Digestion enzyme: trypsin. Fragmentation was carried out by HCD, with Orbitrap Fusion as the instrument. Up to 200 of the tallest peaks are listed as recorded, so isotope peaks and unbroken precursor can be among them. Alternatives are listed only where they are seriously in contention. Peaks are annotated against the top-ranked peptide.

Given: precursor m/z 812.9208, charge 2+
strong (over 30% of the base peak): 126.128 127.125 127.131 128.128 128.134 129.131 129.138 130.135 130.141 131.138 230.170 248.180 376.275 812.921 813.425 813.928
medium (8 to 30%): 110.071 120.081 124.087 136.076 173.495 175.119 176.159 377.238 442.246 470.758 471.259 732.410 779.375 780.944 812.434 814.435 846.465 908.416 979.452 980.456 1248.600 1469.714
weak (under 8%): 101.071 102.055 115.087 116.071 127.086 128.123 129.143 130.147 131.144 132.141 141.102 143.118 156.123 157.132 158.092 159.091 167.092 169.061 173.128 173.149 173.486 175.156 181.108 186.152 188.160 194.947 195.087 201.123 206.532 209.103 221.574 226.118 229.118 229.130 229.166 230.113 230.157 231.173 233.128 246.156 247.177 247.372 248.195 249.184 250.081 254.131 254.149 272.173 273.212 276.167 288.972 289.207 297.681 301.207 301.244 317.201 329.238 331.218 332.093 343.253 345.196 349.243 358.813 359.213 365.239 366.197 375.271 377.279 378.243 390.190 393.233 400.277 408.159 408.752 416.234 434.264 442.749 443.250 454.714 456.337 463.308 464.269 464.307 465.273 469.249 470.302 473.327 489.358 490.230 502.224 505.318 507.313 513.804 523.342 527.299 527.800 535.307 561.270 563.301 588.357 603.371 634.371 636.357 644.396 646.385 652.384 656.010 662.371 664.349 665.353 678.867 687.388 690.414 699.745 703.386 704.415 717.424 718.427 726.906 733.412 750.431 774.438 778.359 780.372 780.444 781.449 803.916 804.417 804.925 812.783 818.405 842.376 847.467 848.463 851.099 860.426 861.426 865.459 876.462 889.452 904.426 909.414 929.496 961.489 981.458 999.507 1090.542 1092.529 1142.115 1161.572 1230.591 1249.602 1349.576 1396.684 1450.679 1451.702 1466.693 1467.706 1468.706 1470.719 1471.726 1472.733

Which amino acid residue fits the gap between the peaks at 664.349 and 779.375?
The spacing comes out at 115.026. That corresponds to aspartate (D), residue mass 115.027.

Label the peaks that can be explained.
y(1) at 175.119; y(2) at 246.156; y(6) at 646.385; y(7) at 717.424; y(7)^2 at 359.213; y(8) at 846.465; y(9) at 961.489; y(10) at 1090.542; y(11) at 1161.572; y(12) at 1248.600; b(1) at 377.238; b(2) at 464.269; b(3) at 535.307; b(4) at 664.349; b(5) at 779.375; b(6) at 908.416; b(7) at 979.452; b(8) at 1092.529; y(1)-17 at 158.092; y(2)-17 at 229.130; y(12)-18 at 1230.591; a(1) at 349.243; a(3) at 507.313; a(4) at 636.357; precursor-18^2 at 803.916; precursor^2 at 812.921; imm E at 102.055; imm F at 120.081; intact tag at 230.170; reporter at 126.128; reporter at 127.125; reporter at 127.131; reporter at 128.123; reporter at 128.128; reporter at 128.134; reporter at 129.131; reporter at 129.138; reporter at 129.143; reporter at 130.135; reporter at 130.141; reporter at 130.147; reporter at 131.138; reporter at 131.144; reporter iso1 at 132.141; intact tag iso1 at 231.173; b(1) iso1 at 378.243; b(2) iso1 at 465.273; b(4) iso1 at 665.353; y(7) iso1 at 718.427; b(5) iso1 at 780.372; precursor-18^2 iso1 at 804.417; precursor-18^2 iso2 at 804.925; precursor^2 iso1 at 813.425; precursor^2 iso2 at 813.928; precursor^2 iso3 at 814.435; y(8) iso1 at 847.467; y(8) iso2 at 848.463; b(6) iso1 at 909.414; b(7) iso1 at 980.456; b(7) iso2 at 981.458; y(12) iso1 at 1249.602

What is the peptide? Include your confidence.
(+229.16)-FSAEDEALSSIAR
Reliability: 0.99

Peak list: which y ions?
y1, y2, y6, y7, y8, y9, y10, y11 and y12.

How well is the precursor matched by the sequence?
The error is -2.3 ppm relative to the theoretical m/z of 812.9226.